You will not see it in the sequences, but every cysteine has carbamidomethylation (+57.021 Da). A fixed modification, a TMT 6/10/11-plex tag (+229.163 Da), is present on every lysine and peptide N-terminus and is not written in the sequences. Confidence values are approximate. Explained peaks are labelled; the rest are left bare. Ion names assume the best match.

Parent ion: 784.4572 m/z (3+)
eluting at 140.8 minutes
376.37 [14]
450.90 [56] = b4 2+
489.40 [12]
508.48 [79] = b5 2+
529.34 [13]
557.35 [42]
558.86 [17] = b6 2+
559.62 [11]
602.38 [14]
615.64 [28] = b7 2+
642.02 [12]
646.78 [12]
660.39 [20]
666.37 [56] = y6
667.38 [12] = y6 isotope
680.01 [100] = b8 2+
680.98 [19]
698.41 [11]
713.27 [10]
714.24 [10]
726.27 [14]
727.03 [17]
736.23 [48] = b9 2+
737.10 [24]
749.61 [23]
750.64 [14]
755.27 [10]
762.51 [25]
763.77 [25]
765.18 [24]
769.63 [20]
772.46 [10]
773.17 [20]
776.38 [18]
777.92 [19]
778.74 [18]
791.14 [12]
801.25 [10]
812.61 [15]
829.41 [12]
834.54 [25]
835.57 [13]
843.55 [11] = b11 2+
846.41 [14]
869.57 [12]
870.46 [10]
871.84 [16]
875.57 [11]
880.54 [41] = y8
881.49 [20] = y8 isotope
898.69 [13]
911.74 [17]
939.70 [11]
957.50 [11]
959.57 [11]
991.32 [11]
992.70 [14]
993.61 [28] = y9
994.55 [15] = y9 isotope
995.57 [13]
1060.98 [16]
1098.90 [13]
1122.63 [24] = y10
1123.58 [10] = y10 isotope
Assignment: KVVDDTLELTLGSTVFR [99%]
Modified residues: only the fixed ones; Chemical formula: C100[13C]8H181N23[15N]2O32; Matched intensity: 42%; Cleavages seen: 7 of 16; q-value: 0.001; Protein match: A-kinase anchor protein 11 (AKAP11, Q9UKA4); Location: 1546-1562; Organism: Homo sapiens

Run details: Taxonomy: Homo sapiens. Digestion of the proteins employed trypsin. Acquisition details: instrument Orbitrap Fusion, fragmentation CID. MS2 resolution: low (0.5 m/z tolerance).